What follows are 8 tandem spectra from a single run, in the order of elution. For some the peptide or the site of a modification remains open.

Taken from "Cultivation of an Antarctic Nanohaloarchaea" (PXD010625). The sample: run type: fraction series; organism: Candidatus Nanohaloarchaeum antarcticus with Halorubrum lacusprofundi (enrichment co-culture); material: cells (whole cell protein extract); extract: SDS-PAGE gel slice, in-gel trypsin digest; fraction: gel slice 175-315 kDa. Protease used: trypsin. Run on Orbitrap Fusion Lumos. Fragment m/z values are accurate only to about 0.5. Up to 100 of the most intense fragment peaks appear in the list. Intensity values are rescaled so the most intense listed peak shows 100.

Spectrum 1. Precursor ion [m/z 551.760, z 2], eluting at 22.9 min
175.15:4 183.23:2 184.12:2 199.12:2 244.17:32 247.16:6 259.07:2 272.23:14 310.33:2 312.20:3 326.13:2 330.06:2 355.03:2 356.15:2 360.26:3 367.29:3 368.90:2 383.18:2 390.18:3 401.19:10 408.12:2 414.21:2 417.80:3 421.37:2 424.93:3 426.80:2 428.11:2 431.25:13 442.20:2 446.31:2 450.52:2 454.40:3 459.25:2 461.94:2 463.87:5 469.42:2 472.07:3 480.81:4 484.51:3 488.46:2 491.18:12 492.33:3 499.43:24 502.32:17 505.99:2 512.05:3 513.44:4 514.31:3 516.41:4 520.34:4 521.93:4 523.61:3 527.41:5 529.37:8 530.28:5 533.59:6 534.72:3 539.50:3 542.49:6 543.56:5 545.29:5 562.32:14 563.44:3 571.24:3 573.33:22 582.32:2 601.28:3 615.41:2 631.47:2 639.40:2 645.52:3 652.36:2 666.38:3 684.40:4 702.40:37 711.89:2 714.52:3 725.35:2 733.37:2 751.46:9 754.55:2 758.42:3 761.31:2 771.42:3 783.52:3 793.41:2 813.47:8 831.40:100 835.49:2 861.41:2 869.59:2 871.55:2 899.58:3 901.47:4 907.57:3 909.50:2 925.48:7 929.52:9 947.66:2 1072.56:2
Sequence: D[Carbamidomethyl]VEEAAANAR (45%) / [Carbamidomethyl]-DVEEAAANAR (25%)
What each peak is for the leading candidate:
831.40  y8
702.40  y7
244.17  a2
573.33  y6
502.32  y5
272.23  b2
431.25  y4
401.19  b3
813.47  y8-H2O
530.28  b4
684.40  y7-H2O
175.15  y1
360.26  y3
601.28  b5
414.21  y4-NH3
383.18  b3-H2O
725.35  b7-H2O

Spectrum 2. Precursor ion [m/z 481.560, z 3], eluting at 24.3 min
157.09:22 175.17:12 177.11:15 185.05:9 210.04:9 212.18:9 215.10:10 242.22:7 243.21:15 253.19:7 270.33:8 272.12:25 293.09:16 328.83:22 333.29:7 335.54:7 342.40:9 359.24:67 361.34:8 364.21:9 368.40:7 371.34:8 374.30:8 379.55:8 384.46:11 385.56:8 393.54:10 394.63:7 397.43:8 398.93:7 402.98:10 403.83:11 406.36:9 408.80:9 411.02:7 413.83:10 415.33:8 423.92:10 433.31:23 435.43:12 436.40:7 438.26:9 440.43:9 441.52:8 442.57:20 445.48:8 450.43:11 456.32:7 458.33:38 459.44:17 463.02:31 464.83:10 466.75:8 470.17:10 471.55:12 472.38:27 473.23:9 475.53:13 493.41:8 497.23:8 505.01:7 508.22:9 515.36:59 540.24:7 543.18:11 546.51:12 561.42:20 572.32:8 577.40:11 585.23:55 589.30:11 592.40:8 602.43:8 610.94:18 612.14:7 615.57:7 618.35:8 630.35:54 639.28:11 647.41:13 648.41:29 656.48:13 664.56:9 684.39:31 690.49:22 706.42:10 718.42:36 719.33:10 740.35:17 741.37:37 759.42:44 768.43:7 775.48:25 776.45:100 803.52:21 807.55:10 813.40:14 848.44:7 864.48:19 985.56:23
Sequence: [Carbamidomethyl]-FQHDVEDGVSPR (35%) / FQH[Carbamidomethyl]DVEDGVSPR (35%) / FQHD[Carbamidomethyl]VEDGVSPR (5%)
What each peak is for the leading candidate:
359.24  y3
515.36  y5
585.23  b4
630.35  y6
759.42  y7
458.33  y4
684.39  b5
272.12  y2
177.11  a1
813.40  b6
175.17  y1
470.17  b3
464.83  b7++
497.23  y5-H2O
493.41  b8++
333.29  b2

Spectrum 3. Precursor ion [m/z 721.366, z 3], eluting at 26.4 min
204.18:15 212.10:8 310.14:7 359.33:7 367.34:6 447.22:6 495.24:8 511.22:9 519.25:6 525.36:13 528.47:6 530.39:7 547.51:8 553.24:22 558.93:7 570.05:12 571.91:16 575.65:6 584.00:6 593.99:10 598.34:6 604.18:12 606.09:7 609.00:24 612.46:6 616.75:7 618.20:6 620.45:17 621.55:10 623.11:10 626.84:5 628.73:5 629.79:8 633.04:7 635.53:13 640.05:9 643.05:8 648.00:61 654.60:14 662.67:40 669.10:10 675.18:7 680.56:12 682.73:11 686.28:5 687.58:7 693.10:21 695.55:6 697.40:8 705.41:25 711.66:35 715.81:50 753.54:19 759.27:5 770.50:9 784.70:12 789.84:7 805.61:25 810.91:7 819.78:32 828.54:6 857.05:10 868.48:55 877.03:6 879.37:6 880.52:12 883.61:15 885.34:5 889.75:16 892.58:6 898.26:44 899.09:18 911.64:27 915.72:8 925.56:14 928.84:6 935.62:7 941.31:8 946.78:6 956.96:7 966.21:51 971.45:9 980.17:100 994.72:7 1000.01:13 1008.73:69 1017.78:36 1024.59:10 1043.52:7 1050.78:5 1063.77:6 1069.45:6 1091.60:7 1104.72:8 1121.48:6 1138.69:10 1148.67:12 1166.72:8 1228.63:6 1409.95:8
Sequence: SPRPDSLN[Deamidated]GVTQRVETGYGK (98%)
Calculated monoisotopic mass: 2161.0764 Da
What each peak is:
980.17  b18++
1008.73  b19++
648.00  y12++
868.48  b8
715.81  precursor-H2O+++
898.26  b17++
819.78  b15++
911.64  y17++
805.61  y15++
705.41  y13++ or b13++
553.24  b5
753.54  y7 or b7
889.75  b17-H2O++
204.18  y2
925.56  b9
525.36  y5
570.05  y10++
1024.59  b10
1138.69  y10
1409.95  y13 or b13
892.58  y8-NH3
367.34  y3

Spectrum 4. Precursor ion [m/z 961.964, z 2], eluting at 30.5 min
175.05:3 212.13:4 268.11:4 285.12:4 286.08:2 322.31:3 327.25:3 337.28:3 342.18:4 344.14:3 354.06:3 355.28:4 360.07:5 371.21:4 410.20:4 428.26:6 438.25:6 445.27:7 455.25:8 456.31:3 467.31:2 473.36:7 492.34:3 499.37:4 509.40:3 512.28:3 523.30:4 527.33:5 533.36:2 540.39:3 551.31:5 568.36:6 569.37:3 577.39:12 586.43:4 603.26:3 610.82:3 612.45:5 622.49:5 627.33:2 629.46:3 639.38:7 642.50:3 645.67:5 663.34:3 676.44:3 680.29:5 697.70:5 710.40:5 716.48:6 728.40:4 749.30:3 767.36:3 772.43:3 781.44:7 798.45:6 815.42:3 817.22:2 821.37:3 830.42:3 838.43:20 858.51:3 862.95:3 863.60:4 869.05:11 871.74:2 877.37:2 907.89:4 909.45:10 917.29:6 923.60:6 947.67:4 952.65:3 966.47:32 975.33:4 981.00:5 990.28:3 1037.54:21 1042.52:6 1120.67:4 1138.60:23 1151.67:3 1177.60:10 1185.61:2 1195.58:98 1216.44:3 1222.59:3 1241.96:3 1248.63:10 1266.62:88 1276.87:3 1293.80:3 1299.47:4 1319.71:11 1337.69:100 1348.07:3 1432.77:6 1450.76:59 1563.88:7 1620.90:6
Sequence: TSNGLLAAGTAGAGTD[Carbamidomethyl]GEFR (40%) / TSNGLLAAGTAGAGTDGE[Carbamidomethyl]FR (35%)
What each peak is for the leading candidate:
1337.69  y14
1195.58  y12
1266.62  y13
1450.76  y15
966.47  y9
1138.60  y11
1037.54  y10
838.43  y7
1319.71  y14-H2O
909.45  y8
1248.63  y13-H2O
1177.60  y12-H2O
455.25  b5-H2O
445.27  a5
639.38  b7-H2O
1563.88  y16
781.44  y6
473.36  b5
1432.77  y15-H2O
1620.90  y17
568.36  b6-H2O
680.29  y5
710.40  b8-H2O
285.12  b3-H2O
342.18  b4-H2O
586.43  b6
728.40  b8
322.31  y2
663.34  y5-NH3
821.37  y7-NH3
629.46  a7
858.51  a10

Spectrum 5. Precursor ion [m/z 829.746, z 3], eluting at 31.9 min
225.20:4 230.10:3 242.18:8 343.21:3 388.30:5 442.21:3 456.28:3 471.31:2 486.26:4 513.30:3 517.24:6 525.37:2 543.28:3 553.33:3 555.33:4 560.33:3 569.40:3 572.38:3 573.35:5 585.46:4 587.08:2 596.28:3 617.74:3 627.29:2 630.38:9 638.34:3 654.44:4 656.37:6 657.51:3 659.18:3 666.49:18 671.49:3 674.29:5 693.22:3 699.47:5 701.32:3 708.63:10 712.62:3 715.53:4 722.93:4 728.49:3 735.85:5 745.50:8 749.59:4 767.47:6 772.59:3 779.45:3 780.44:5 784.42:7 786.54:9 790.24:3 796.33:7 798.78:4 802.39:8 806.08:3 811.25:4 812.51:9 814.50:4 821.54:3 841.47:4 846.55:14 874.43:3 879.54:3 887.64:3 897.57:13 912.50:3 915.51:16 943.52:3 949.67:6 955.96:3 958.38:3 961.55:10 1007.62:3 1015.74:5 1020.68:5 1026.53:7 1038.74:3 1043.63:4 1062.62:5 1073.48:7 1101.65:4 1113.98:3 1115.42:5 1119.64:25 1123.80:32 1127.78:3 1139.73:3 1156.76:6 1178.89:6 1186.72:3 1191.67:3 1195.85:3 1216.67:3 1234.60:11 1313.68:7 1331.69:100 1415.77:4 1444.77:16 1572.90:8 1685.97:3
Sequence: IQTN[Deamidated]DQTLKIPDGTDTDLEAAAR (55%) / IQTNDQ[Deamidated]TLKIPDGTDTDLEAAAR (45%)
What each peak is for the leading candidate:
1331.69  y13
1123.80  y21++
1119.64  y11
666.49  y13++
915.51  b8
1444.77  y14
846.55  y8
897.57  b8-H2O
1234.60  y12
961.55  y9
630.38  y6
812.51  b15-H2O++
242.18  b2
802.39  b7
1572.90  y15
745.50  y7
784.42  b7-H2O
1313.68  y13-H2O
1156.76  b10
573.35  b5
1062.62  y10
388.30  y4
1043.63  b9
555.33  b5-H2O
722.93  y14++
225.20  b2-NH3
701.32  b6
943.52  y9-H2O
560.33  y11++
343.21  b3
1685.97  y16
1216.67  y12-H2O
821.54  b15++

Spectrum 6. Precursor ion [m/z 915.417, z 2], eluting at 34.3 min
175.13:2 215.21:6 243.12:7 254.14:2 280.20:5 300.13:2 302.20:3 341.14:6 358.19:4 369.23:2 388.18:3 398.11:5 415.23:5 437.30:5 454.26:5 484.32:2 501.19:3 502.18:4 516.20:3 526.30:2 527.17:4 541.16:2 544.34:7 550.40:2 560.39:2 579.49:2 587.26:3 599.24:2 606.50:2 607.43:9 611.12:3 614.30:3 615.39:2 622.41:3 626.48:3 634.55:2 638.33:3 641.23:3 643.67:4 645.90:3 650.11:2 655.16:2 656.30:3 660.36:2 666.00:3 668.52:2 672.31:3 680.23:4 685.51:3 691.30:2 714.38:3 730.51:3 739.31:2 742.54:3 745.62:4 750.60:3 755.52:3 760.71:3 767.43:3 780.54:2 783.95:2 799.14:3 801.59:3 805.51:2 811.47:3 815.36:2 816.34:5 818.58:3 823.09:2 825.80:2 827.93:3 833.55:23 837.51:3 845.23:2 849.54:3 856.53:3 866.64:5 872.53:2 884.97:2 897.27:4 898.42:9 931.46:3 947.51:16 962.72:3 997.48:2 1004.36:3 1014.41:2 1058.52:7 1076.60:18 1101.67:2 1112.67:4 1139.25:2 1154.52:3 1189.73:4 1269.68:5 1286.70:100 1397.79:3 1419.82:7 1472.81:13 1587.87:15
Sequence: [Carbamidomethyl]-NADGEPIENPEGLFDR (65%)
What each peak is:
1286.70  y11
833.55  y7
1076.60  y9
947.51  y8
1587.87  y14
1472.81  y13
607.43  y5
243.12  b2
544.34  b5
1058.52  y9-H2O
341.14  b3-NH3
215.21  a2
1269.68  y11-NH3
437.30  y3
415.23  b4
358.19  b3
1189.73  y10
527.17  b5-NH3
1397.79  y12-H2O
516.20  a5
175.13  y1
526.30  b5-H2O
550.40  y4
997.48  b9

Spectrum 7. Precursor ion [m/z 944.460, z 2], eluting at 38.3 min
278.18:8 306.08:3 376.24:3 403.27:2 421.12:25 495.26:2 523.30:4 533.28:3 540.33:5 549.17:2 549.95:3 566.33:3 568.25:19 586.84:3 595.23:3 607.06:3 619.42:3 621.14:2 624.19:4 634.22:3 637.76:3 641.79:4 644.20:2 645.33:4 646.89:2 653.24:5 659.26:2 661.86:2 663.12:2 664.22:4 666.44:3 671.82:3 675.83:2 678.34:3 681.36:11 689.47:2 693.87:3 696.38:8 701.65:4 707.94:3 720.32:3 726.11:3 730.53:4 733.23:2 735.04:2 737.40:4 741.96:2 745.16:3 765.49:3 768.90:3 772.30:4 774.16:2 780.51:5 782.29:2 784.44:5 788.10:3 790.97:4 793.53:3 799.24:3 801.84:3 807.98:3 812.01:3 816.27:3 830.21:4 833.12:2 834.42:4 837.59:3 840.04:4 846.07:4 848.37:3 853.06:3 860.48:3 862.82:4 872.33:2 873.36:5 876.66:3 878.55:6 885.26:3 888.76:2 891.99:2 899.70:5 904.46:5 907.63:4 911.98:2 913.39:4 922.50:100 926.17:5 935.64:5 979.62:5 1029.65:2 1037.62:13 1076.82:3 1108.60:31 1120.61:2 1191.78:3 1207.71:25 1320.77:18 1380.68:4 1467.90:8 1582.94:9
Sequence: [Carbamidomethyl]-TFDFLVADPETGYTVR (70%)
What each peak is:
922.50  y8
1108.60  y10
1207.71  y11
421.12  b3
568.25  b4
1320.77  y12
1037.62  y9
681.36  b5
1582.94  y14
278.18  a2
1467.90  y13
696.38  y6
904.46  y8-H2O
540.33  a4
780.51  b6
306.08  b2
403.27  b3-H2O

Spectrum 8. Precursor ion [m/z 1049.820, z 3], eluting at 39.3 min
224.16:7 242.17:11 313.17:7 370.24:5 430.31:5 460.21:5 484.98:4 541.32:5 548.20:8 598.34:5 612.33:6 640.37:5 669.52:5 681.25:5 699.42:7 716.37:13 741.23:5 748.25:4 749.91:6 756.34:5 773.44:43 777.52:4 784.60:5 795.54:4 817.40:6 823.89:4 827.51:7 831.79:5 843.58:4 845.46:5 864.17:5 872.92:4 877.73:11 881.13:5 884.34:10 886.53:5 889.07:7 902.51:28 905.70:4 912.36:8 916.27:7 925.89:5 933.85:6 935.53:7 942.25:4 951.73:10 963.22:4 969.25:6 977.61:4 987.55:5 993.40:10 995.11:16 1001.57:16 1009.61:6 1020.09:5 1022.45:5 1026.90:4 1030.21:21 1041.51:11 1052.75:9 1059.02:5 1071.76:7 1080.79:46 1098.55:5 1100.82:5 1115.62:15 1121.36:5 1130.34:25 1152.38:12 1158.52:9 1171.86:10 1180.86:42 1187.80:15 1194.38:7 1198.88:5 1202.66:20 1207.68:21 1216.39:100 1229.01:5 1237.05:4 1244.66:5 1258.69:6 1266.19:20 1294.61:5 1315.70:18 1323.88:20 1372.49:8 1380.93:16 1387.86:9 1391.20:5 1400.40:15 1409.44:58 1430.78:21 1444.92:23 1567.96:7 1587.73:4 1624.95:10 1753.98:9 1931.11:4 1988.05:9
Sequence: GTTAGDDVATVTASFE[Carbamidomethyl]HDLSNVEGPAGTTNR (50%) / GTTAGDDVATVTASFEH[Carbamidomethyl]DLSNVEGPAGTTNR (35%)
What each peak is for the leading candidate:
1216.39  y23++
1409.44  y27++
1080.79  y20++
773.44  y8
1180.86  y22++
902.51  y9
1130.34  y21++
1444.92  y28++
1030.21  y19++
1430.78  y14
1202.66  y12
1315.70  y13
1001.57  y10
1380.93  y26++
1115.62  y11
1400.40  y27-H2O++
716.37  y7
877.73  y16++
242.17  b3-H2O
1171.86  y22-H2O++
1753.98  y16
1988.05  y18
548.20  y5
313.17  b4-H2O
1098.55  y11-NH3
370.24  b5-H2O
784.60  y15++